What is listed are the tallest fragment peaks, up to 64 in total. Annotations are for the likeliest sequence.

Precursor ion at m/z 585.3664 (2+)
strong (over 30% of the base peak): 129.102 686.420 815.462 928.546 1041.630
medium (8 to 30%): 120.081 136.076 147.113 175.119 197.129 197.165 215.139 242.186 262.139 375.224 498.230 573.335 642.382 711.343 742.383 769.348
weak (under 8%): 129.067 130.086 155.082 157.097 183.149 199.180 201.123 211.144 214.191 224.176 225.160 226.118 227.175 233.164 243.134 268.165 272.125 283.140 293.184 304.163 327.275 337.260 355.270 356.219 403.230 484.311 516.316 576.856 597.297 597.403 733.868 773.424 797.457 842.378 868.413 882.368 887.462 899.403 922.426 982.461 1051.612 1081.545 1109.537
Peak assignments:
* 175.119 = y1
* 304.163 = y2
* 403.230 = y3
* 516.316 = y4
* 573.335 = y5
* 686.420 = y6
* 815.462 = y7
* 928.546 = y8
* 1041.630 = y9
* 242.186 = b2
* 355.270 = b3
* 484.311 = b4
* 597.403 = b5
* 797.457 = y7-H2O
* 224.176 = b2-H2O
* 225.160 = b2-NH3
* 337.260 = b3-H2O
* 214.191 = a2
* 327.275 = a3
* 576.856 = precursor-NH3^2
* 199.180 = int. LI-CO
* 215.139 = int. IE-CO
* 227.175 = int. LI
* 243.134 = int. IE
* 356.219 = int. LIE
ID: KLIELGLVER (0.99)
Calculated mass: 1168.7180 Da
Precursor mass error: +0.2 ppm
Order taken from the database: none

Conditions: The enzyme used for digestion was trypsin. Spectra were acquired by HCD fragmentation; the instrument was Orbitrap Exploris 480.